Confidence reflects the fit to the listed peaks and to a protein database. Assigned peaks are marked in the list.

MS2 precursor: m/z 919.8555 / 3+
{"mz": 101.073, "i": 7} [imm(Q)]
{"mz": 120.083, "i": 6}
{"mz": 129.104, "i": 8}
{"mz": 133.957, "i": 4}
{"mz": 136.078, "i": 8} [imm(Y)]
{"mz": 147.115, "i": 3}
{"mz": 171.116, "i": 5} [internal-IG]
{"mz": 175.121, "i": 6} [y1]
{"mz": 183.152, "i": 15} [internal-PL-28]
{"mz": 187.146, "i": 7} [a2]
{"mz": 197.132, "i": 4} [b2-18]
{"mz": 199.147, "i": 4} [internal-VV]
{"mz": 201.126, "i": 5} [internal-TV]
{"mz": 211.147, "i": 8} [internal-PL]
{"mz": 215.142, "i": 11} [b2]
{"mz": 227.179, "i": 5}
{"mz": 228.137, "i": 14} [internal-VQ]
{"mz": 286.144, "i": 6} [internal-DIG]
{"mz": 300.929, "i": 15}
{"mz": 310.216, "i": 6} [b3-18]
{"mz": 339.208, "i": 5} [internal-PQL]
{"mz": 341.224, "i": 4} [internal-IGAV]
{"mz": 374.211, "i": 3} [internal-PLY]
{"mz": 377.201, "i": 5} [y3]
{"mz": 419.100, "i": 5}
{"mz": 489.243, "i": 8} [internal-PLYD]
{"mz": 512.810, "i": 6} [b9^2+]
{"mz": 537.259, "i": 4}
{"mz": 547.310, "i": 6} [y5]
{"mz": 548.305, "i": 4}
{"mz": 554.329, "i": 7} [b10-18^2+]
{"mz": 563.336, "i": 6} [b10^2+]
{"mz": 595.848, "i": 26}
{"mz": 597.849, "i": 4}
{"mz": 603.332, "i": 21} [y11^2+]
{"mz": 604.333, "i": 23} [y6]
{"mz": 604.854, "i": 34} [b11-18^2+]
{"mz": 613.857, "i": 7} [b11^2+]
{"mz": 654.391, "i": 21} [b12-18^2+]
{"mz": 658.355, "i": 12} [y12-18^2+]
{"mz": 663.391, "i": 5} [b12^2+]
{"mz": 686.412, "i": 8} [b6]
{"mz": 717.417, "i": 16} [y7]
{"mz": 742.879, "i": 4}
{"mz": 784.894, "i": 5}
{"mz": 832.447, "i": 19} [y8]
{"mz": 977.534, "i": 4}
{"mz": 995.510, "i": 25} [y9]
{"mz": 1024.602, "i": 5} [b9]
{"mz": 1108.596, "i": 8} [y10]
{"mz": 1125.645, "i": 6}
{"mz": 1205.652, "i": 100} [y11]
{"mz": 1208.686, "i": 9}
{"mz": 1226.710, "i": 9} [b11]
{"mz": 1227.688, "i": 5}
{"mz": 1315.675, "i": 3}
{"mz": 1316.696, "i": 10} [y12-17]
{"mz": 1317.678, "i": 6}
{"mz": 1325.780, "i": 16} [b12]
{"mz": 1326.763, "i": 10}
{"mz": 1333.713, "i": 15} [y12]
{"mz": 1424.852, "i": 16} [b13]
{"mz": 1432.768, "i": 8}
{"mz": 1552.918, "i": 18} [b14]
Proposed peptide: ITLMARPQLTTVVQPLYDIGAVAMR (high, 99%)
Formula: C123H209N33O34S2
Calculated monoisotopic mass: 2756.5081 Da
Precursor mass error: +13.2 ppm
Matched intensity: 79%
Bonds covered: 16 of 24
Species: Brochothrix thermosphacta
Neutral mass: 2756.545 Da
Stretches of unproven order: I1-T2, L3-R6, P7-L9, A21-V22, A23-M24

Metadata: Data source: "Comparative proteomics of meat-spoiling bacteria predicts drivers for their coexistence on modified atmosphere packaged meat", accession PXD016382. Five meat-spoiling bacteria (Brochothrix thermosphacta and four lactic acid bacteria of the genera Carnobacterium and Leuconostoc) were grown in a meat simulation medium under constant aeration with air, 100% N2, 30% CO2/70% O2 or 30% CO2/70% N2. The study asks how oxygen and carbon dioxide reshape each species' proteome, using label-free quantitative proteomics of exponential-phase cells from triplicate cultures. The proteins were cleaved with trypsin. Acquisition details: instrument Q Exactive HF-X, fragmentation HCD.